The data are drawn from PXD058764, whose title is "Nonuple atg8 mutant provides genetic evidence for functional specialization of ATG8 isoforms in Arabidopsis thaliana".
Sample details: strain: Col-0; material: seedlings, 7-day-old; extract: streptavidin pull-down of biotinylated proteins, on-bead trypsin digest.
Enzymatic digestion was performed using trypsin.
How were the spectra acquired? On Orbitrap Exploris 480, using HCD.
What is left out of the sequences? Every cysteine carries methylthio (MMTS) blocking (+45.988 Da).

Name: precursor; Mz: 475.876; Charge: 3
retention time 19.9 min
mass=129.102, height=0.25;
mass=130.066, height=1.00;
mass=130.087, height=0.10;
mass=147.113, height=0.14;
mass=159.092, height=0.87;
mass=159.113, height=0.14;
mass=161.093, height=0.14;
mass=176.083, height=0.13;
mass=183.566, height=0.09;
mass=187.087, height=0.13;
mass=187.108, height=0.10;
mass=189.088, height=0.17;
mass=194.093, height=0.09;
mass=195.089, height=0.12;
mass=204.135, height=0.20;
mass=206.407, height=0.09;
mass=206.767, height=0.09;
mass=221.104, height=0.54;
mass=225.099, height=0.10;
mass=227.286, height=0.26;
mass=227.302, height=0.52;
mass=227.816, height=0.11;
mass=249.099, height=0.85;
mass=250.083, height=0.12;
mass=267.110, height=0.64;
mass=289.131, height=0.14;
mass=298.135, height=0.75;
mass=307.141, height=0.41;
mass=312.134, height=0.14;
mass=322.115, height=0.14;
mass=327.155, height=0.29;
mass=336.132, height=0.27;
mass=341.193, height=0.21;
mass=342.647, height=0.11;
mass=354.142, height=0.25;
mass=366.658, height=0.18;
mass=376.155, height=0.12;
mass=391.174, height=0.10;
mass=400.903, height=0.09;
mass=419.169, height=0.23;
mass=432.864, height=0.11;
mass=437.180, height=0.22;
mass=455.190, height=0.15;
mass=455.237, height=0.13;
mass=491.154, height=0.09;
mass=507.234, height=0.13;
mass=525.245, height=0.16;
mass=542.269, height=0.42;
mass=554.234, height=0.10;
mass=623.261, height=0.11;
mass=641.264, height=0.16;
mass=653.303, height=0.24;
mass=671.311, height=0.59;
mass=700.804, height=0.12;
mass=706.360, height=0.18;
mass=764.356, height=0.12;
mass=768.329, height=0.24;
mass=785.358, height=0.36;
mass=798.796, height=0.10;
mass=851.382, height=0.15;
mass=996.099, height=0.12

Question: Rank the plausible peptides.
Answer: EHSTWNESNHGK
Assignment confidence: 0.99

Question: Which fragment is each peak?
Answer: y1-H2O (129.102), y1-NH3 (130.087), y1 (147.113), immonium W (159.092), internal ST-CO (161.093), y2-NH3 (187.108), internal ST (189.088), internal HG (195.089), y2 (204.135), internal HS (225.099), b2-H2O (249.099), b2 (267.110), b5-H2O++ (312.134), y6-H2O++ (327.155), b3-H2O (336.132), y3 (341.193), b3 (354.142), y11+++ (432.864), b4-H2O (437.180), b4 (455.190), y4 (455.237), y5-NH3 (525.245), y5 (542.269), b5-H2O (623.261), b5 (641.264), y6-H2O (653.303), y6 (671.311), y7-NH3 (768.329), y7 (785.358)